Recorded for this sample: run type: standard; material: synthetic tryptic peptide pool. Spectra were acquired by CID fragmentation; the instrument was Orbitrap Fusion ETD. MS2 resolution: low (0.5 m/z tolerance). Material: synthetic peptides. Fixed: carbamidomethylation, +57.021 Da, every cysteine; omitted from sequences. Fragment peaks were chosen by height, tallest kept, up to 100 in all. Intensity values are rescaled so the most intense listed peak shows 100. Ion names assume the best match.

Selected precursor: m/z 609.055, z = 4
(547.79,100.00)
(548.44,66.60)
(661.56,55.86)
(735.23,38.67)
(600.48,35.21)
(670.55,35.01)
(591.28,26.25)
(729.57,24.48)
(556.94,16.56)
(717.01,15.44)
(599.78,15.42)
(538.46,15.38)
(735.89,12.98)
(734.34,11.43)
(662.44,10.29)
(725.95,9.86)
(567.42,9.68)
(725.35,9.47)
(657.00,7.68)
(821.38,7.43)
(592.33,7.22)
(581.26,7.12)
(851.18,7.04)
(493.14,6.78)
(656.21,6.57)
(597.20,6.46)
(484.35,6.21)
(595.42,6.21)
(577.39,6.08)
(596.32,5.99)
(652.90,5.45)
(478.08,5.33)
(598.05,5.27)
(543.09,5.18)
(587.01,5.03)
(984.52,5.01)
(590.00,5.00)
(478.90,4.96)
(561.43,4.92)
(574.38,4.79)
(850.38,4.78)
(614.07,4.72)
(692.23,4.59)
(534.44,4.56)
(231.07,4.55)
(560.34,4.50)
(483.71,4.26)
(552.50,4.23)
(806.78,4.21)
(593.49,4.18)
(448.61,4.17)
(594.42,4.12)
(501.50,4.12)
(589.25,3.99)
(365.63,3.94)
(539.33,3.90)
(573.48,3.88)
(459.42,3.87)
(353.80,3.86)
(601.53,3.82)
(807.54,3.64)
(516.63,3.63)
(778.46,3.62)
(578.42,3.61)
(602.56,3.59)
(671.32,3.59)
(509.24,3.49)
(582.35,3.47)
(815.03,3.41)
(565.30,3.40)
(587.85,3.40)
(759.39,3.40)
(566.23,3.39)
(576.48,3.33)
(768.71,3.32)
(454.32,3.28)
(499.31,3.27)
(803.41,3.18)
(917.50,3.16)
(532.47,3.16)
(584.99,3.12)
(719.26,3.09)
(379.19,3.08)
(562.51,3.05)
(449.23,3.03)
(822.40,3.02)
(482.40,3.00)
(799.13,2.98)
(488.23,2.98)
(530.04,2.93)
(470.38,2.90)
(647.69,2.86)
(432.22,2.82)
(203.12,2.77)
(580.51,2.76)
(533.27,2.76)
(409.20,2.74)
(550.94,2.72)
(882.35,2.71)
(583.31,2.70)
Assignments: 432.22 [y3+], 560.34 [y4+], 759.39 [y6+], 547.79 [y9++], 661.56 [y11++], 725.35 [y12++], 538.46 [y13+++], 567.42 [y14+++], 600.48 [y15+++], 735.23 [y18+++], 231.07 [b2+], 488.23 [b4+], 734.34 [b6+], 821.38 [b7+], 984.52 [b8+], 556.94 [b9++], 670.55 [b11++], 822.40 [b7+ iso1]
Assignment: TEEKFVSYQNIPTHQAQAWR, high
PTMs: none | Formula: C109H161N31O33 | Calculated monoisotopic mass: 2432.1873 Da | Backbone bonds with an ion: 11 of 19 | Peptide ends: one end was not made by the enzyme | Stretches of unproven order: T1-E2, E3-K4, N10-I11, P12-H14, Q15-A16, A18-R20